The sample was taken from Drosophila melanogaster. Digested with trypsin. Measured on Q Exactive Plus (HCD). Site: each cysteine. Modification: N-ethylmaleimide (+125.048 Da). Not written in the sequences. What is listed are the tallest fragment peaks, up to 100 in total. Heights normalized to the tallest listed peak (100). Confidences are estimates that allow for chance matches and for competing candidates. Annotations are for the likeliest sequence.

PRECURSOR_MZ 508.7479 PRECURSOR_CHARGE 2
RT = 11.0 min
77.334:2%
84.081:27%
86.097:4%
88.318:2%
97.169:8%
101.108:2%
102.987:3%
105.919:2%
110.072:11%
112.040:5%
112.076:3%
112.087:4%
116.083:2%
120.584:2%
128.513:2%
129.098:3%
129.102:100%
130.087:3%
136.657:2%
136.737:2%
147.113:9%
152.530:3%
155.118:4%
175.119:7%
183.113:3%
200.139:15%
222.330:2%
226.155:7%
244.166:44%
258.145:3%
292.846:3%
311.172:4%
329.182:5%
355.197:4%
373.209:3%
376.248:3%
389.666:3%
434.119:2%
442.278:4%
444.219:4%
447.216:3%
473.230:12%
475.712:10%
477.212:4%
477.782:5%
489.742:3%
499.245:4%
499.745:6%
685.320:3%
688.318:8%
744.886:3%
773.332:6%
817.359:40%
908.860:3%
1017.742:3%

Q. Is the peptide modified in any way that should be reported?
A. No, none.

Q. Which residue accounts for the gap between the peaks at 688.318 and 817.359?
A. The gap amounts to 129.041; the matching residue is glutamate (E) at residue mass 129.043.

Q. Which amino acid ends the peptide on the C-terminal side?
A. K, that is, lysine.

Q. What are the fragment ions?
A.
m/z 147.113: y1 +K
m/z 244.166: y2 +P
m/z 373.209: y3 +E
m/z 688.318: y6 +DEA
m/z 817.359: y7 +E
m/z 473.230: y8(2+) +K
m/z 200.139: b2 +AK
m/z 329.182: b3 +E
m/z 773.332: b7
m/z 129.102: y1-H2O
m/z 130.087: y1-NH3
m/z 226.155: y2-H2O
m/z 355.197: y3-H2O
m/z 183.113: b2-NH3
m/z 311.172: b3-H2O
m/z 499.745: precursor-H2O(2+)
m/z 84.081: imm. K-NH3
m/z 101.108: imm. K

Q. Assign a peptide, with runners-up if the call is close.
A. AKEDEAEPK (confidence 99%)

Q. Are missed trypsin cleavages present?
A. 1: after K2.

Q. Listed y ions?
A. y1, y2, y3, y6, y7 and y8.

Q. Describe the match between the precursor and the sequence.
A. The calculated m/z comes out at 508.7484, for an error of -0.9 ppm.

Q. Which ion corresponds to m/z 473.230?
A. m/z 473.230 represents y8(2+), namely the last 8 residues (KEDEAEPK), charge 2+.